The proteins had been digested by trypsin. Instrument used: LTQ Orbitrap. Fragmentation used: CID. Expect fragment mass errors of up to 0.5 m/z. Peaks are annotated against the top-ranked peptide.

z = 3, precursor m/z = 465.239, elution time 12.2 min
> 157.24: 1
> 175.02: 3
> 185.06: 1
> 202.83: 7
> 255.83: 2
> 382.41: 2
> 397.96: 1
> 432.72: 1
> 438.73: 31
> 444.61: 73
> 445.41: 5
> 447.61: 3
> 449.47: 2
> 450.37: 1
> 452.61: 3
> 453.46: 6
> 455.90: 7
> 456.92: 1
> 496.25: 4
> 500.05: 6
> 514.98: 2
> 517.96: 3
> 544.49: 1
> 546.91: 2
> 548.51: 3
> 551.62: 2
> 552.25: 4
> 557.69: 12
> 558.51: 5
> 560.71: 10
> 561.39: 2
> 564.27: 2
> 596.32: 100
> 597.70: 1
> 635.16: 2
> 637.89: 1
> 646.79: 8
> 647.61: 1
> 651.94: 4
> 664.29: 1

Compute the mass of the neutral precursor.
1392.695 Da, the result of (m/z minus 1.00728) times 3.

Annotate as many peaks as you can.
382.41 y7++ | 438.73 y8++ +I | 496.25 y9++ +D | 560.71 y10++ +E | 596.32 y11++ +A | 646.79 y12++ +T | 175.02 a2

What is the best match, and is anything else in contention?
1. TTAEDIKAM(+15.99)GNVK | near certain

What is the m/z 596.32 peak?
m/z 596.32 is y11++: the last 11 residues (AEDIKAMGNVK), charge 2+.

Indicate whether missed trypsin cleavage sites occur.
n = 1; after K7.

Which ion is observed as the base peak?
Assignment for m/z 596.32: y11++, i.e. the last 11 residues (AEDIKAMGNVK), charge 2+.